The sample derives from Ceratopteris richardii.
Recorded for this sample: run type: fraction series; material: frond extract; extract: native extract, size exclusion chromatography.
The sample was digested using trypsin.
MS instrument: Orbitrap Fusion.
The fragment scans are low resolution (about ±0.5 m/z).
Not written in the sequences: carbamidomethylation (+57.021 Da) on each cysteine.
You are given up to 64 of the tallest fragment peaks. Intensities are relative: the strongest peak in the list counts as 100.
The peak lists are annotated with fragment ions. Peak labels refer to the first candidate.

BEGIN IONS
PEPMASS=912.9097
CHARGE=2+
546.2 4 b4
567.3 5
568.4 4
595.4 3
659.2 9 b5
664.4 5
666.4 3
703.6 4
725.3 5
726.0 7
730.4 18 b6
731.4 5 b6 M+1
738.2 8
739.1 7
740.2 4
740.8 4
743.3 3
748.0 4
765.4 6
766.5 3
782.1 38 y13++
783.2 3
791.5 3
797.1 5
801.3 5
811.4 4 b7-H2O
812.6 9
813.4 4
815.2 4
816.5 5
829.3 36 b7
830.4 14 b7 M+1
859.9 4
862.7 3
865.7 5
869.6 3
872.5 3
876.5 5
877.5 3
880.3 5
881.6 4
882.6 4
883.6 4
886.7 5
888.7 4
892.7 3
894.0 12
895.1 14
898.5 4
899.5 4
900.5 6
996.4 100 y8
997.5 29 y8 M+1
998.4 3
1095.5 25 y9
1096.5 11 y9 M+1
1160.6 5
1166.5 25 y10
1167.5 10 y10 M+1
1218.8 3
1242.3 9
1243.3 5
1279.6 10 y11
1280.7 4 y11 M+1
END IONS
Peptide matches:
- DM(+15.99)PWLAVPYDDETTR, strong, 90%
Modifications: oxidation on M2 | Molecular formula: C80H117N19O28S | Monoisotopic mass: 1823.8036 Da | Explained intensity: 59% | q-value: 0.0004 | Species: Ceratopteris richardii | Order not fixed by the main ion series: D1-M2, P3-W4, P8-R15